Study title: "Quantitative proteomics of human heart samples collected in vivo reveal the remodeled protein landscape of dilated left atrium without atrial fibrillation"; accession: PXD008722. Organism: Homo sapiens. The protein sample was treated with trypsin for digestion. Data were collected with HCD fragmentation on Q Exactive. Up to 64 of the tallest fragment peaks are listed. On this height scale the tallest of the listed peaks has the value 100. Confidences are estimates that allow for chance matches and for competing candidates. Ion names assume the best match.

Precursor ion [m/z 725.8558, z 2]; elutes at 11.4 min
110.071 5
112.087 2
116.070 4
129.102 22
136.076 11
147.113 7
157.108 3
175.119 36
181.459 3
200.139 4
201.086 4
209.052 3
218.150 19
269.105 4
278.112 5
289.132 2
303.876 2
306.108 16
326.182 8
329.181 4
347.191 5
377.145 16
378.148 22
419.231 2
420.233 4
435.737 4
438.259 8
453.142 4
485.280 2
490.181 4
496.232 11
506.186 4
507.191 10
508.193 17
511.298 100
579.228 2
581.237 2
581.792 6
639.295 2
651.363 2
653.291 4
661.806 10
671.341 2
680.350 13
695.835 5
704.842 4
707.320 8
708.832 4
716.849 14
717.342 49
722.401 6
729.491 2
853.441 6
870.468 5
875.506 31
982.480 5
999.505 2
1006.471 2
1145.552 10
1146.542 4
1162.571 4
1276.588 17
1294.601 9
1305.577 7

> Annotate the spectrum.
175.119 [y1 +R]; 870.468 [y7]; 435.737 [y7 2+]; 999.505 [y8 +E]; 1162.571 [y9 +Y]; 581.792 [y9 2+]; 661.806 [y10 2+ +C[+57.0215]]; 289.132 [b2 +KC[+57.0215]]; 581.237 [b4 +YE]; 1276.588 [b10]; 157.108 [y1-H2O]; 651.363 [y5-NH3]; 326.182 [y5-NH3 2+]; 722.401 [y6-NH3]; 853.441 [y7-NH3]; 982.480 [y8-NH3]; 1145.552 [y9-NH3]; 1305.577 [y10-NH3]; 653.291 [y10-NH3 2+]; 716.849 [precursor-H2O 2+]; 717.342 [precursor-NH3 2+]; 453.142 [C[+57.0215]YE internal]; 110.071 [immonium H]; 112.087 [immonium R-NH3]; 136.076 [immonium Y]

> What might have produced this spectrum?
KC[+57.0215]YEMASHLRR - almost certain, 99%

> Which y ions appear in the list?
y1, y7, y8, y9 and y10.